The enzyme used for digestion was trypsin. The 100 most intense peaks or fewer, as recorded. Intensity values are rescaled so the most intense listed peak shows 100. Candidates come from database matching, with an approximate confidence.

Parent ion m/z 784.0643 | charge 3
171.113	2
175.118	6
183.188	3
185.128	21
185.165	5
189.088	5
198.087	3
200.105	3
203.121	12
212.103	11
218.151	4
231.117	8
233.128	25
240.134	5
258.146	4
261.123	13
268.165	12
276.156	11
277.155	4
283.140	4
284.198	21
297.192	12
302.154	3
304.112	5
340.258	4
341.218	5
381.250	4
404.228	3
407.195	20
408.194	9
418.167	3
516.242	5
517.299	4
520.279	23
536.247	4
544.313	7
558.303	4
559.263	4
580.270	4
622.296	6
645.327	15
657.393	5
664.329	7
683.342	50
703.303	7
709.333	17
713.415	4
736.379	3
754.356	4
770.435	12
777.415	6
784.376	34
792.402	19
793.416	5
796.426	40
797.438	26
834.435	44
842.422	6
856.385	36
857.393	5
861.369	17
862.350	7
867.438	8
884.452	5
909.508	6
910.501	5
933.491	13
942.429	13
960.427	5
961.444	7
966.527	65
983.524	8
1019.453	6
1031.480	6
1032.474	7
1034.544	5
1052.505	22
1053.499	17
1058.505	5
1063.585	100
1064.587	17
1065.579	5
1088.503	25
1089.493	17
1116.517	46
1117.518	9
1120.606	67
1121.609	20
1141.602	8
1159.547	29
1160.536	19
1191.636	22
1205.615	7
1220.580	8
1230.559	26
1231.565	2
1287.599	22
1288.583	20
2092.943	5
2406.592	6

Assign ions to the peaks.
276.16 y2 +EK; 407.20 y3 +M; 520.28 y4 +L; 683.34 y5 +Y; 796.43 y6 +L; 909.51 y7 +L; 966.53 y8 +G; 1063.59 y9 +P; 1120.61 y10 +G; 1191.64 y11 +A; 189.09 b2 +TS; 304.11 b3 +D; 703.30 b6 +YVH; 861.37 b8 +GT; 960.43 b9 +V; 1031.48 b10 +A; 516.24 b10++; 1088.50 b11 +G; 1159.55 b12 +A; 580.27 b12++; 1230.56 b13 +A; 1287.60 b14 +G; 834.44 b18++; 258.15 y2-H2O; 884.45 y18-NH3++; 933.49 y19-H2O++; 942.43 b9-H2O; 171.11 int(VA); 200.11 int(AGA); 212.10 int(GPG); 268.17 int(PGL); 277.16 int(LY); 283.14 int(AGPG); 284.20 int(GLL); 381.25 int(PGLL); 408.19 int(YLM); 544.31 int(PGLLY); 657.39 int(PGLLYL); 1064.59 y9 isotope; 1121.61 y10 isotope; 1231.57 b13 isotope

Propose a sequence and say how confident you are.
TSDYVHGTVAGAAGPGLLYLMEK
Probability: 99%

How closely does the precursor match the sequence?
The calculated m/z equals 784.0631; accordingly, the error equals +1.5 ppm.

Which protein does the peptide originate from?
NADH-ubiquinone oxidoreductase 21 kDa subunit (SMACR_06854, A0A8S8ZLN5), residues 37 to 59.